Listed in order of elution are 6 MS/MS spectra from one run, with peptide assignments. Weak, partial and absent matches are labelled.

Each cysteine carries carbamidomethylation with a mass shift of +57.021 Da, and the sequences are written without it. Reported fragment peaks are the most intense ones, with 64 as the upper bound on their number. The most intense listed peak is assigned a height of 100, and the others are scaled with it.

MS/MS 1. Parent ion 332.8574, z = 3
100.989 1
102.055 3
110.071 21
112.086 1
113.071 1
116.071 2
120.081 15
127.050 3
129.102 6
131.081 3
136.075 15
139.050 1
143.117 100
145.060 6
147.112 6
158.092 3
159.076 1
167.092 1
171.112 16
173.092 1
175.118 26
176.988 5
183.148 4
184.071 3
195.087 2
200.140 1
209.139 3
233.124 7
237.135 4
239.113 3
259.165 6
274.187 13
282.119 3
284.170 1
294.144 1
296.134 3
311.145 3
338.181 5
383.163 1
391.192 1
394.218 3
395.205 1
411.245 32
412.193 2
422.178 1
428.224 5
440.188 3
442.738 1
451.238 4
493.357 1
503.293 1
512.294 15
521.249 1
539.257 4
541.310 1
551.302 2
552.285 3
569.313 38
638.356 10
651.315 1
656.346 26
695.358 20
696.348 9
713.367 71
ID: GIIGSGTHVR - 0.99
Matched peaks:
a2 143.117
y7 713.367
y5 569.313
y3 411.245
y1 175.118
y6 656.346
imm(H) 110.071
y7-H2O 695.358
b2 171.112
y4 512.294
y2 274.187
int GS 145.060
int THV 338.181
int HV 237.135
y3-NH3 394.218
int TH 239.113
y5-NH3 552.285
int GS-H2O 127.050
int GT-CO 131.081
int GTH 296.134
y1-NH3 158.092
int HV-CO 209.139
y5-H2O 551.302
int GT 159.076
imm(R-NH3) 112.086
int SGTH 383.163
int GTHV 395.205

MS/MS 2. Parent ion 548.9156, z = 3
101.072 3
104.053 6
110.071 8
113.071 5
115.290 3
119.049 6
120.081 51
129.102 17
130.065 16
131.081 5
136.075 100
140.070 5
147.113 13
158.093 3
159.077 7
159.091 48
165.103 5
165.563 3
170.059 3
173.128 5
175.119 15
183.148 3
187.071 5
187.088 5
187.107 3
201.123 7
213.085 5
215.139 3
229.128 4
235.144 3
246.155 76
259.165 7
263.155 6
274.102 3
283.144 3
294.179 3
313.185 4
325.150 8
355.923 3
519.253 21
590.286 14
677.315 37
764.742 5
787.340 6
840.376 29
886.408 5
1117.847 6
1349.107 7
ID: ETGMSIWYSASADAR - 0.90
Matched peaks:
imm(Y) 136.075
y2 246.155
imm(W) 159.091
y7 677.315
y8 840.376
y5 519.253
y1 175.119
y6 590.286
int TG 159.077
int SI 201.123
b7-H2O 787.340
imm(M) 104.053
b2-H2O 213.085
int TG-CO 131.081
int AD 187.071
int SI-CO 173.128
y2-NH3 229.128
int SAD 274.102
y1-NH3 158.093

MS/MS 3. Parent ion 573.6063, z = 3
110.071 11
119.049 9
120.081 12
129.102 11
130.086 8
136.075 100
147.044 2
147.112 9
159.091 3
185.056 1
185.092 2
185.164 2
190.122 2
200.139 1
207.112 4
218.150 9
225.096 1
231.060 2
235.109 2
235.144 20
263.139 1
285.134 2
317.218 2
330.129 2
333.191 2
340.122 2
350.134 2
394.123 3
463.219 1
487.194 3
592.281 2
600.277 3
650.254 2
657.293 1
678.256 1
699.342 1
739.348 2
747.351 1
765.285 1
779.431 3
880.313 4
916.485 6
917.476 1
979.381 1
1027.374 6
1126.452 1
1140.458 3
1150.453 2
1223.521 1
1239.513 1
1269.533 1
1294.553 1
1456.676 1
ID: YVDDYFHSDFLVAK - 0.90
Matched peaks:
imm(Y) 136.075
a2 235.144
imm(F) 120.081
imm(H) 110.071
y1-H2O 129.102
y1 147.112
y2 218.150
y1-NH3 130.086
y8 916.485
y7 779.431
int FHSD 487.194
int DDY 394.123
int FH 285.134
y3 317.218
int SDF 350.134
int VDD 330.129
int HSD 340.122
int DD 231.060
y2-H2O 200.139
b2 263.139
y12 1456.676
int SDFL 463.219
int HS 225.096

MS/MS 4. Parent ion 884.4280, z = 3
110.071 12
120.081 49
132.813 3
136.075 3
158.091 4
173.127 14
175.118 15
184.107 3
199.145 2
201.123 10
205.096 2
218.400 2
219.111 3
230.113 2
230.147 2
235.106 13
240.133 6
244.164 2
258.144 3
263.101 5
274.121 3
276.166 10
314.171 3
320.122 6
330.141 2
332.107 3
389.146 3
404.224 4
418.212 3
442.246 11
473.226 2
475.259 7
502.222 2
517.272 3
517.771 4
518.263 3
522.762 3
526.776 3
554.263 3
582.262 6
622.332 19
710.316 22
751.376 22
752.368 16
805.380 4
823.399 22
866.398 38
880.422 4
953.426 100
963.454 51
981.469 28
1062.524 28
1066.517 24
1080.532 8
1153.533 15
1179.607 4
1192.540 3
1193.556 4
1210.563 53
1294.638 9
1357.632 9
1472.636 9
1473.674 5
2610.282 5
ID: AGTSQHQLGTVVDFGSISDEFAQTR - 0.99
Matched peaks:
y8 953.426
y11 1210.563
b10-H2O 963.454
imm(F) 120.081
y7 866.398
b10 981.469
b11-H2O 1062.524
y9 1066.517
b7 710.316
b8 823.399
y6 751.376
y5 622.332
y10 1153.533
y1 175.118
int TV-CO 173.127
int DF-CO 235.106
imm(H) 110.071
int TV 201.123
y2 276.166
y12 1357.632
b13 1294.638
b11 1080.532
y4 475.259
b6 582.262
int GTV-H2O 240.133
int DFG 320.122
int DF 263.101
b8-H2O 805.380
b9 880.422
y11-NH3 1193.556
y1-NH3 158.091
y3 404.224
b12 1179.607
y11-H2O 1192.540
int VVD 314.171
int SDE 332.107
a6 554.263
int GTV 258.144
int FA 219.111
int VV 199.145
b3 230.113
int FG 205.096

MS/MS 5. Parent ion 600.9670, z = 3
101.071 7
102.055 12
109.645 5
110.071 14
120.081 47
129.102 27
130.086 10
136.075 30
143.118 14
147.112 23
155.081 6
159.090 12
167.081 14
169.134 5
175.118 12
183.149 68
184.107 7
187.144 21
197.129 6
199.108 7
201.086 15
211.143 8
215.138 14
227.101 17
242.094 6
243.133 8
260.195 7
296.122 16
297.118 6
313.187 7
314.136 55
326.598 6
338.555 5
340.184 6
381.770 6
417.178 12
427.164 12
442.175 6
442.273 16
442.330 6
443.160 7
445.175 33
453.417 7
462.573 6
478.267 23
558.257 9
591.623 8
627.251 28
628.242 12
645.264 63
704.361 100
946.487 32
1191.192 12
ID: QMAEANPIELPESMIK - 0.90
Matched peaks:
y6 704.361
b6 645.264
int PESM 445.175
y8 946.487
b6-H2O 627.251
y1-H2O 129.102
y1 147.112
y4 478.267
imm(E) 102.055
b6-NH3 628.242
y1-NH3 130.086
int PESMI 558.257
y2 260.195
a1 101.071
b4-NH3 443.160
int PIE 340.184
b4-H2O 442.175
b2-H2O 242.094

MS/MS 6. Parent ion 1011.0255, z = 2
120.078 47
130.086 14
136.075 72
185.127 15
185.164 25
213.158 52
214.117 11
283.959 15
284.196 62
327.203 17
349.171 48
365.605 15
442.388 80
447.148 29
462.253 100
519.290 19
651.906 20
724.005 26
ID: VLAAAFSIDNTDDLILSDK - 0.60
Matched peaks:
y4 462.253
b3 284.196
b2 213.158
y3 349.171
imm(F) 120.078
a2 185.164
int LAAA 327.203
int LA 185.127
y1-NH3 130.086
int AAA 214.117

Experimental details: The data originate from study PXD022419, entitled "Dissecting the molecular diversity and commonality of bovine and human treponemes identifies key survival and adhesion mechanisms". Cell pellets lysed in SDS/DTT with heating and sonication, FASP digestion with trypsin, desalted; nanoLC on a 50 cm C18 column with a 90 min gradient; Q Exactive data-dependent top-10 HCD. Sample details: material: cell pellet. Enzyme: trypsin. Acquired on Q Exactive.